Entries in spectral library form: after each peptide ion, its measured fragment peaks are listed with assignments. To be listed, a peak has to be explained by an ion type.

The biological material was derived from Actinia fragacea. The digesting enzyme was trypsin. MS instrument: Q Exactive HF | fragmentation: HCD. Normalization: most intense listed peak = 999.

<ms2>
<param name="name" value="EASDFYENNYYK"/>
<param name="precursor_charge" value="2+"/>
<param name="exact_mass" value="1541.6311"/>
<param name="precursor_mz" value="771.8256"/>
<mz>102.055 120.081 129.103 130.086 136.076 147.113 173.093 183.077 201.088 203.066 244.094 270.109 310.177 350.135 385.136 392.156 473.239 587.282 701.326 830.368 993.431 1140.498 1255.522 1342.559</mz>
<intensity>213 834 790 214 671 601 786 387 349 263 142 303 405 147 571 156 224 190 398 785 999 363 177 285</intensity>
<assignment>"a1" "Imm-F" "y1-H2O" "y1-NH3" "Imm-Y" "y1" "a2" "b2-H2O" "b2" "internal SD" "internal EN" "b3-H2O" "y2" "internal SDF" "b4-H2O" "internal NNY" "y3" "y4" "y5" "y6" "y7" "y8" "y9" "y10"</assignment>
</ms2>
ID confidence: 99%

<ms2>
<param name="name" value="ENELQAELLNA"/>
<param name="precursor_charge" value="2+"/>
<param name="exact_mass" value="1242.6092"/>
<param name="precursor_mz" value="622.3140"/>
<mz>101.071 102.056 186.088 187.072 204.098 216.098 226.082 244.093 300.156 314.170 317.182 329.146 355.125 373.136 442.230 468.209 596.268 614.277 667.301 668.294 685.311 797.332 814.354 927.436</mz>
<intensity>150 465 203 809 999 164 218 283 235 167 159 263 484 232 153 327 162 155 225 153 178 208 299 162</intensity>
<assignment>"Imm-Q" "a1" "y2-H2O" "y2-NH3" "y2" "a2" "b2-H2O" "b2" "y3-NH3" "internal AEL" "y3" "internal QAE" "b3-H2O" "b3" "internal ELQA" "b4-H2O" "b5-H2O" "b5" "b6-H2O" "b6-NH3" "b6" "b7-NH3" "b7" "b8"</assignment>
</ms2>
ID confidence: 99%